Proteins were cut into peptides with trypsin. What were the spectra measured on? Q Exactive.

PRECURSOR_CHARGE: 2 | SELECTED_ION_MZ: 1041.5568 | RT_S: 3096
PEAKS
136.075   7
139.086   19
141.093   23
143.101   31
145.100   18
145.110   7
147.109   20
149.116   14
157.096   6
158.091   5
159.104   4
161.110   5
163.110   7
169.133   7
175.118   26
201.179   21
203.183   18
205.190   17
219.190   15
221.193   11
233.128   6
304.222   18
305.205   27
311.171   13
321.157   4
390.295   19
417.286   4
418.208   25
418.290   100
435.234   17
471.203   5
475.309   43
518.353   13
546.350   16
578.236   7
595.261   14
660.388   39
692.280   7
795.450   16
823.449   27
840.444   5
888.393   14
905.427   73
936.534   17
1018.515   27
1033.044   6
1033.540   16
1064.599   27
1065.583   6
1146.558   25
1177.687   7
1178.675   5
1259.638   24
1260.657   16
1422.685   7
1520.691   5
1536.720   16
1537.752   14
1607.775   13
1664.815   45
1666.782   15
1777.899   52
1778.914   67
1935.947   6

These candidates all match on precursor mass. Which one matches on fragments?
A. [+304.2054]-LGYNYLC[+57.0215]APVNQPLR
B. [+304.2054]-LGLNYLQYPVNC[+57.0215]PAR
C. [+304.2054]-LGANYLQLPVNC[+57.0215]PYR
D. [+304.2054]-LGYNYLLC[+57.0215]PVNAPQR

The answer is C.

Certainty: 99%
Peak labels: 136.075 (immonium Y), 158.091 (y1-NH3), 175.118 (y1), 311.171 (internal PVN), 321.157 (y2-NH3), 390.295 (a1), 418.208 (y3-NH3), 418.290 (b1), 435.234 (y3), 475.309 (b2), 518.353 (a3), 546.350 (b3), 578.236 (y4-NH3), 595.261 (y4), 660.388 (b4), 692.280 (y5-NH3), 823.449 (b5), 888.393 (y7-NH3), 905.427 (y7), 936.534 (b6), 1018.515 (y8), 1033.044 (precursor-NH3++), 1064.599 (b7), 1146.558 (y9), 1177.687 (b8), 1259.638 (y10), 1422.685 (y11), 1536.720 (y12), 1607.775 (y13), 1664.815 (y14)